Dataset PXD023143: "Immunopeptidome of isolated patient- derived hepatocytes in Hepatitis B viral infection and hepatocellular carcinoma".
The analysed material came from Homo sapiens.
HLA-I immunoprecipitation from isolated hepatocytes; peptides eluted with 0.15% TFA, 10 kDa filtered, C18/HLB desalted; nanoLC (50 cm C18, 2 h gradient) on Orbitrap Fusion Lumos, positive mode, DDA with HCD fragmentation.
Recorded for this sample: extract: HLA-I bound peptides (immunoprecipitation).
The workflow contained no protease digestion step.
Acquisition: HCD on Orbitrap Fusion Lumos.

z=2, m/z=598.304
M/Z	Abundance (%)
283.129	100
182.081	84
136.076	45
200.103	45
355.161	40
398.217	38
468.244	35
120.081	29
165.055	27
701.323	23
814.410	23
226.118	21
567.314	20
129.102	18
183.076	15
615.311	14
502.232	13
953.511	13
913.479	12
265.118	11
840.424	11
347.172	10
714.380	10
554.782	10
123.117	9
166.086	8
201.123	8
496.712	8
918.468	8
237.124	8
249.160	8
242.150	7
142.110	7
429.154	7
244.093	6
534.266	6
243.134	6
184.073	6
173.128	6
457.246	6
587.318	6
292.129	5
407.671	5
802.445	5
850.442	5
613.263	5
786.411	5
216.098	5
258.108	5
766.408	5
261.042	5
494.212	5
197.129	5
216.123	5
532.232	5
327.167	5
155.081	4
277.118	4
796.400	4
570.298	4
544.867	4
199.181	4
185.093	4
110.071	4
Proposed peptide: AQFPQELVTY - almost certain
Formula: C56H82N12O17; Matched intensity: 63%; Cleavages seen: 6 of 9; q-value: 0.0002; Protein's organism: Homo sapiens; Measured neutral mass: 1194.593 Da; Order not fixed by the main ion series: A1-Q2, P4-E6
Ions assigned:
- 182.081: y1
- 283.129: y2
- 200.103: b2
- 347.172: b3
- 701.323: b6
- 814.410: b7
- 913.479: b8
- 265.118: y2-H2O
- 183.076: b2-NH3
- 796.400: b7-H2O
- 786.411: a7
- 173.128: int. VT-CO
- 201.123: int. VT
- 226.118: int. PQ
- 243.134: int. EL
- 258.108: int. QE
- 355.161: int. PQE
- 468.244: int. PQEL
- 502.232: int. FPQE
- 567.314: int. PQELV
- 120.081: immonium F
- 136.076: immonium Y